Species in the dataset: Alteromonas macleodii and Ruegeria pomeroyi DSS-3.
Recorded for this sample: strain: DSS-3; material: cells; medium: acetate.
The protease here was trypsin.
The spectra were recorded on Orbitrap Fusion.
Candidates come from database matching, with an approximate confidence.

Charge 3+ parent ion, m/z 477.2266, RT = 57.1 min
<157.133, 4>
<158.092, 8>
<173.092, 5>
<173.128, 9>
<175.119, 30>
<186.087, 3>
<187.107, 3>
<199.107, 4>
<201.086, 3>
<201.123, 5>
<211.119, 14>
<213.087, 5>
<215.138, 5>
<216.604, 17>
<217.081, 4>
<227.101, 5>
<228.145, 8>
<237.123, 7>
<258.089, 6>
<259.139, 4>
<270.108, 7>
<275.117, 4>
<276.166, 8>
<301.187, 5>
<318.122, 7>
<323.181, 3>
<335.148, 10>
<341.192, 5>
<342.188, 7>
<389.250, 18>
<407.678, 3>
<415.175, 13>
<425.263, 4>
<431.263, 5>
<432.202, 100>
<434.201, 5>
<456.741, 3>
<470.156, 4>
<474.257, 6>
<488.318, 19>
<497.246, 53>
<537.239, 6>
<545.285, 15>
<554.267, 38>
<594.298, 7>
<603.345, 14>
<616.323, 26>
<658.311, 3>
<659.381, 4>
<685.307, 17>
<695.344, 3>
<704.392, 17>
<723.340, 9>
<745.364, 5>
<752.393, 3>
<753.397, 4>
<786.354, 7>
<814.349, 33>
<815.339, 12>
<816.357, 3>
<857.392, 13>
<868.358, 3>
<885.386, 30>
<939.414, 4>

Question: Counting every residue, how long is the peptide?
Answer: 12 residues in total.

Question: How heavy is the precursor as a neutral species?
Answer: By the relation M = (m/z − 1.00728) × 3, M is 1428.658 Da.

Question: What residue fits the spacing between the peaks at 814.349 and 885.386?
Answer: The observed gap, 71.037, agrees with the residue mass of alanine (A), 71.037.

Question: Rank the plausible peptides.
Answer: NARPDMEALPC(cam)R
Assignment confidence: 99%
Runners-up: none in contention

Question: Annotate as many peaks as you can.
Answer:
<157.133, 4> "unknown"
<158.092, 8> "a2"
<173.092, 5> "int(EA-CO)"
<173.128, 9> "unknown"
<175.119, 30> "y1"
<186.087, 3> "b2"
<187.107, 3> "unknown"
<199.107, 4> "unknown"
<201.086, 3> "int(EA)"
<201.123, 5> "unknown"
<211.119, 14> "b4-H2O^2"
<213.087, 5> "int(PD)"
<215.138, 5> "unknown"
<216.604, 17> "y3^2"
<217.081, 4> "unknown"
<227.101, 5> "unknown"
<228.145, 8> "unknown"
<237.123, 7> "unknown"
<258.089, 6> "int(PC(cam))"
<259.139, 4> "unknown"
<270.108, 7> "unknown"
<275.117, 4> "unknown"
<276.166, 8> "unknown"
<301.187, 5> "unknown"
<318.122, 7> "y2-NH3"
<323.181, 3> "unknown"
<335.148, 10> "y2"
<341.192, 5> "unknown"
<342.188, 7> "b3"
<389.250, 18> "unknown"
<407.678, 3> "b7^2"
<415.175, 13> "y3-NH3"
<425.263, 4> "unknown"
<431.263, 5> "unknown"
<432.202, 100> "y3"
<434.201, 5> "unknown"
<456.741, 3> "unknown"
<470.156, 4> "unknown"
<474.257, 6> "unknown"
<488.318, 19> "unknown"
<497.246, 53> "unknown"
<537.239, 6> "b5-NH3"
<545.285, 15> "y4"
<554.267, 38> "b5"
<594.298, 7> "unknown"
<603.345, 14> "unknown"
<616.323, 26> "y5"
<658.311, 3> "y11^2"
<659.381, 4> "unknown"
<685.307, 17> "b6"
<695.344, 3> "unknown"
<704.392, 17> "unknown"
<723.340, 9> "unknown"
<745.364, 5> "y6"
<752.393, 3> "unknown"
<753.397, 4> "unknown"
<786.354, 7> "a7"
<814.349, 33> "b7"
<815.339, 12> "unknown"
<816.357, 3> "unknown"
<857.392, 13> "a8"
<868.358, 3> "b8-NH3"
<885.386, 30> "b8"
<939.414, 4> "unknown"
Likely co-fragmented peptide: ARPGDPETDVLTR, charge 3, m/z 476.25; its peaks: b2 228.15, y2 276.17, y3 389.25, y4 488.32, b5 497.25, b6 594.30, y5 603.35, y6 704.39, b7 723.34, b9 939.41